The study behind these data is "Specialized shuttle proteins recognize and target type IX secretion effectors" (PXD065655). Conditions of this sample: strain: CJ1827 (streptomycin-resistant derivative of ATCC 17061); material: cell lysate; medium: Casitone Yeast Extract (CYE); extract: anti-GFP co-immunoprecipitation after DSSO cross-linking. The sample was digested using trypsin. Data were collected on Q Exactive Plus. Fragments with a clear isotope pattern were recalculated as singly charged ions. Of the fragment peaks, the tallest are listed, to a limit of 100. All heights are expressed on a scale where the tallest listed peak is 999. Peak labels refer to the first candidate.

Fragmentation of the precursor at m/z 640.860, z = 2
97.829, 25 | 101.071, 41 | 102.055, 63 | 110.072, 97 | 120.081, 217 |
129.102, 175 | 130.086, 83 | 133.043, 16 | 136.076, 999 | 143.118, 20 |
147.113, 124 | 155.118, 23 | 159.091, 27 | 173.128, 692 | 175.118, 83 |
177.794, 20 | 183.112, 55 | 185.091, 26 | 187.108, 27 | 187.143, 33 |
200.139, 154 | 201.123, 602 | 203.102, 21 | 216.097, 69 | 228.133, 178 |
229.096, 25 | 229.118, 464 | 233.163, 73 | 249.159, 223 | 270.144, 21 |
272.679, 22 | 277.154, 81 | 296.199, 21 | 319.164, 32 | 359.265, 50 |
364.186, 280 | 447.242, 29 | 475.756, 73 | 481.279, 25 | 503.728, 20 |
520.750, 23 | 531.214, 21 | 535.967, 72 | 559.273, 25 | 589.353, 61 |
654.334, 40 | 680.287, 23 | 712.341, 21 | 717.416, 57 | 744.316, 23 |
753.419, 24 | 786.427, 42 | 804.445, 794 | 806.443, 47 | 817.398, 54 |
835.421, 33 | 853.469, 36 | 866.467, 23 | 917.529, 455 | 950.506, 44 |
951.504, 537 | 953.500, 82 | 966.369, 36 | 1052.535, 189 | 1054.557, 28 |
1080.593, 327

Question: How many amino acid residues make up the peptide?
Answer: Number of residues: 11.

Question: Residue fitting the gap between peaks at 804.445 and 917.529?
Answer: The step is 113.084; leucine or isoleucine (L/I) has residue mass 113.084 and matches it.

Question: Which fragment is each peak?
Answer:
147.113: y1
359.265: y3
589.353: y5
717.416: y6
804.445: y7
917.529: y8
1080.593: y9
201.123: b2
364.186: b3
129.102: y1-H2O
130.086: y1-NH3
786.427: y7-H2O
183.112: b2-H2O
173.128: a2
216.097: int(SQ)
249.159: int(LY-CO)
277.154: int(LY)
101.071: immonium Q
102.055: immonium E
136.076: immonium Y

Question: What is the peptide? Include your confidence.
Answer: SLYLSQTELVK
Est. probability: 0.99
Next best: none

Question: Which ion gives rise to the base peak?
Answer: You are looking at immonium Y at m/z 136.076, which corresponds to the immonium ion of tyrosine.

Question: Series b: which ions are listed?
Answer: b2 and b3.